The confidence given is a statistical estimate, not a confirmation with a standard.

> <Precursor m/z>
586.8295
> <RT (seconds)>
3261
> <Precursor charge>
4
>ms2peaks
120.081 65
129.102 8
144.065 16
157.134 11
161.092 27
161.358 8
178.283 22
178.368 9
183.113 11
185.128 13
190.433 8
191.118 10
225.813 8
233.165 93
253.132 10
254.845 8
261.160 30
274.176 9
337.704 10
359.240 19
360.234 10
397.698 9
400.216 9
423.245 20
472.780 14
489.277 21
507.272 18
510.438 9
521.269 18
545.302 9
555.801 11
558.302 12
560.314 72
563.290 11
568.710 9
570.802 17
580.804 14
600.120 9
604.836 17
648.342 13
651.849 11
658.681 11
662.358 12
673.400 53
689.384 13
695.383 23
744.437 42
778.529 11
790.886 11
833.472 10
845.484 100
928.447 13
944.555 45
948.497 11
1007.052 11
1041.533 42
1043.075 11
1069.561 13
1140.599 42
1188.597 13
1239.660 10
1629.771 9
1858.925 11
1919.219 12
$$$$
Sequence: IFAGGDIVRGSDLVVTAIAEGRK
Match confidence: 90%
Modified residues: none
Precursor mass error: -0.9 ppm
Share of listed intensity explained: 51%
Bond coverage: 10 of 22
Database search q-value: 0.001
Source protein: Glutamate synthase [NADPH] small chain (gltD, P09832)
Residues: 439-461
Taxon: Escherichia coli
Observed mass: 2343.289 Da
Order not fixed by the main ion series: I1-F2, G4-D12, L13-V14, G21-K23
Explained peaks: 360.234 y3; 489.277 y4; 560.314 y5; 673.400 y6; 744.437 y7; 845.484 y8; 423.245 y8^2; 944.555 y9; 472.780 y9^2; 1007.052 y20^2; 695.383 y21^3; 261.160 b2; 1188.597 b12; 129.102 y1-H2O; 233.165 a2; 157.134 int. AI-CO; 185.128 int. AI; 120.081 F immonium

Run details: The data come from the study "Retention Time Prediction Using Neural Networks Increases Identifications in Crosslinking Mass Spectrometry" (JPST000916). The sample analysed here came from Escherichia coli. The study develops a neural network (xiRT) to predict chromatographic retention times of crosslinked peptides and uses them to rescore crosslink identifications. Data come from a DSS-crosslinked E. coli lysate separated by SEC, SCX, hSAX and reversed-phase chromatography, and from a crosslinked Fanconi anaemia monoubiquitin ligase complex separated by SCX and reversed phase. E. coli K-12 lysate SEC-fractionated, crosslinked with DSS, pooled, reduced/alkylated, LysC/trypsin digested, SCX and hSAX fractionated; nano-RP C18 50 cm LC, Q Exactive HF (or Fusion Lumos), top10 stepped-HCD, precursors z=3-6. Recorded for this sample: material: Fanconi anaemia monoubiquitin ligase complex; extract: SCX fractionation; fraction: SCX 17. Digest: trypsin.